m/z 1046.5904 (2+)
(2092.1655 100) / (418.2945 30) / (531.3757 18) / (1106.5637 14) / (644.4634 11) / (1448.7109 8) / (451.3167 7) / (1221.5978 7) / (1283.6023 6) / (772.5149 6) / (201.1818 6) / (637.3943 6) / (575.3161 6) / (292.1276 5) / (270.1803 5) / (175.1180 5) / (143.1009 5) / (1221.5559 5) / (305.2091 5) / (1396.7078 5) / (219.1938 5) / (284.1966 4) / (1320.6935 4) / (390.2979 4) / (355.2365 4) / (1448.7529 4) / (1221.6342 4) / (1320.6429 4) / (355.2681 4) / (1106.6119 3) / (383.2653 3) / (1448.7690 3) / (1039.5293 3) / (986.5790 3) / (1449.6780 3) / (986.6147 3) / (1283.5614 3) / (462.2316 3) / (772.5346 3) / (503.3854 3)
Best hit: [+304.2054]-LLLQVDSLTTELSAER
Posterior probability: 99%
Mods: an iTRAQ 8-plex tag on the N-terminus; Mass error: -3.2 ppm; Explained intensity: 68%; Cleavages seen: 9 of 15; Neutral mass: 2091.166 Da; Order taken from the database: S7-E11, S13-E15
Ion assignments: 175.1180 is y1, 305.2091 is intact tag, 390.2979 is a1, 418.2945 is b1, 462.2316 is y4, 503.3854 is a2, 531.3757 is b2, 575.3161 is y5, 644.4634 is b3, 772.5149 is b4, 986.6147 is b6, 1106.5637 is y10, 1221.5978 is y11, 1320.6429 is y12, 1448.7109 is y13, 2092.1655 is prec

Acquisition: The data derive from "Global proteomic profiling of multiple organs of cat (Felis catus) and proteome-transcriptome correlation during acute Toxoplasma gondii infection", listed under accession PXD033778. Sampled organism(s): Felis catus. Sample conditions: time: 7 days post-infection. Digested with trypsin. Instrument for these spectra: TripleTOF 5600.